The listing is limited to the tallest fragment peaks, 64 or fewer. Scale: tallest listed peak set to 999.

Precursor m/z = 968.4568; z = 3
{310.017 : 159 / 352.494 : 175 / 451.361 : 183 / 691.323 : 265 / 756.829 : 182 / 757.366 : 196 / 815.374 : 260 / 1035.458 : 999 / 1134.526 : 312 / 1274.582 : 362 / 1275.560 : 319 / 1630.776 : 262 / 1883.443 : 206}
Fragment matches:
691.323	y6
1035.458	y9 +SQE
1134.526	y10 +V
1274.582	b11
757.366	b14²⁺ +PAA
Putative IDs:
  SENTKEEKQAEPAAQQVSQEAQEESK (prob. 60%)

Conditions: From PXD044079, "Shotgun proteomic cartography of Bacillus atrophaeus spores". The specimen is from Bacillus atrophaeus ATCC 9372. Recorded for this sample: strain: ATCC 9372; material: spores; extract: SDS-PAGE single band, trypsin digest. Digested with trypsin. Acquired on Q Exactive HF.